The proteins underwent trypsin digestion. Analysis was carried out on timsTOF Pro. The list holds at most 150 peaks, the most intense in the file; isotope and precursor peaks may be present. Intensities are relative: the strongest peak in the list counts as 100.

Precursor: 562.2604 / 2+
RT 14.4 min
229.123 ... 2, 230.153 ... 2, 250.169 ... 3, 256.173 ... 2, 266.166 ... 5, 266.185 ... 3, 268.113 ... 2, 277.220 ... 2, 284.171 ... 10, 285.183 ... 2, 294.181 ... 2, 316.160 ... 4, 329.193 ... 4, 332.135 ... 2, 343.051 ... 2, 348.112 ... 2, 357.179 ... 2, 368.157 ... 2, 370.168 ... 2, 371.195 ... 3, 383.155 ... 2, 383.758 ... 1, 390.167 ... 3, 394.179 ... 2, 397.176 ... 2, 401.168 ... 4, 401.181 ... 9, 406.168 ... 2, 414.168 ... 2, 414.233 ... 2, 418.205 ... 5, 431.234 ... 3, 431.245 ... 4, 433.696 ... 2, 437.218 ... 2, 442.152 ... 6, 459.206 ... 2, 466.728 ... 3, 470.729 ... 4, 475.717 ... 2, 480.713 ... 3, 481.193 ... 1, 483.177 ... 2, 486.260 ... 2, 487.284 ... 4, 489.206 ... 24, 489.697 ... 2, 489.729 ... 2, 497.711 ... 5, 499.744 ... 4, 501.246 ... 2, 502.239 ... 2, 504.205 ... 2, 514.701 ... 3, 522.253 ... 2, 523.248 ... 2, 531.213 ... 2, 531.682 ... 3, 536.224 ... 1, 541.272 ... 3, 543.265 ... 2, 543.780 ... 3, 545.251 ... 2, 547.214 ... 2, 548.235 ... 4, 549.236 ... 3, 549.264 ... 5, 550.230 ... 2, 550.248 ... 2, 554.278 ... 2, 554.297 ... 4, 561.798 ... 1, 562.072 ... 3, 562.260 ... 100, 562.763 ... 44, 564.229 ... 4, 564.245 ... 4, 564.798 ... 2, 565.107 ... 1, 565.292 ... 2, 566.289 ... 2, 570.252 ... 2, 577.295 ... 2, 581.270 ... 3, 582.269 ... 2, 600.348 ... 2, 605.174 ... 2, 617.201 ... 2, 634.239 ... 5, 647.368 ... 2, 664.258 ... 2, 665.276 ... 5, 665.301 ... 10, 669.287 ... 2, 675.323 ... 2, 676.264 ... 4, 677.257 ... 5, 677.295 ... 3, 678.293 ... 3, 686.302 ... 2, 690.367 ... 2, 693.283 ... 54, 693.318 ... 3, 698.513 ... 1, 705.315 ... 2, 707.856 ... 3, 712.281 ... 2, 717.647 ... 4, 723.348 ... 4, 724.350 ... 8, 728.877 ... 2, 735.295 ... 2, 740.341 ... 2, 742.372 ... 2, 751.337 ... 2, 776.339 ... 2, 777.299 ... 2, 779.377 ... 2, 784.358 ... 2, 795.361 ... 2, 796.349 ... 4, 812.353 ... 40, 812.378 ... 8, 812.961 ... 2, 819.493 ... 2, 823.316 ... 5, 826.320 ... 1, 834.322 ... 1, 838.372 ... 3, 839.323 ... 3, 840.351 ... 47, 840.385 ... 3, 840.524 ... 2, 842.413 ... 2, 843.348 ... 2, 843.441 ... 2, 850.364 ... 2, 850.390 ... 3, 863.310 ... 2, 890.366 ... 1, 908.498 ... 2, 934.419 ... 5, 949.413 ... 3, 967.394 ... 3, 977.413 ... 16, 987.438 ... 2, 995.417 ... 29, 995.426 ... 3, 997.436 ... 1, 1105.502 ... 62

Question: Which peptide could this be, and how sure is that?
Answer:
  REDYEFHK (prob. 0.95)

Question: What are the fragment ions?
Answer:
284.17 → y2
431.25 → y3
723.35 → y5
838.37 → y6
401.18 → b3
564.25 → b4
693.28 → b5
840.35 → b6
977.41 → b7
489.21 → b7^2
543.27 → y4-NH3
949.41 → y7-H2O
547.21 → b4-NH3
676.26 → b5-NH3
823.32 → b6-NH3
812.35 → a6
562.26 → precursor^2
562.76 → precursor^2 iso1

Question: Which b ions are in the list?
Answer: b3, b4, b5, b6 and b7.

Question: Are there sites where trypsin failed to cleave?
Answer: It contains 1, located after R1.

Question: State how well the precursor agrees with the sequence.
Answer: The mass error is -2.8 ppm, as the calculated m/z is 562.2620.